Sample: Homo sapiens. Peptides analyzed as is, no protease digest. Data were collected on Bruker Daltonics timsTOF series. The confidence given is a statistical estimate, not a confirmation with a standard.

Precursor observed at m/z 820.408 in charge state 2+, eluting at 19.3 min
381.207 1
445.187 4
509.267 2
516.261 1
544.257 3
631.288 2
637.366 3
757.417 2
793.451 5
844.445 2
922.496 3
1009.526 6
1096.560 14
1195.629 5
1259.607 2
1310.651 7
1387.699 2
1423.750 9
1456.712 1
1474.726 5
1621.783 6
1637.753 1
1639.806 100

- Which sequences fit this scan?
  1. SEIDVSSEGVKGAKSF	99%

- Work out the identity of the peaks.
  381.207 [y3], 445.187 [b4], 509.267 [y5], 516.261 [a5], 544.257 [b5], 631.288 [b6], 637.366 [y6], 793.451 [y8], 922.496 [y9], 1009.526 [y10], 1096.560 [y11], 1195.629 [y12], 1259.607 [b13], 1310.651 [y13], 1387.699 [b14], 1423.750 [y14], 1456.712 [b15-H2O], 1474.726 [b15], 1639.806 [prec]

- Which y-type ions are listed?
  y3, y5, y6, y8, y9, y10, y11, y12, y13 and y14.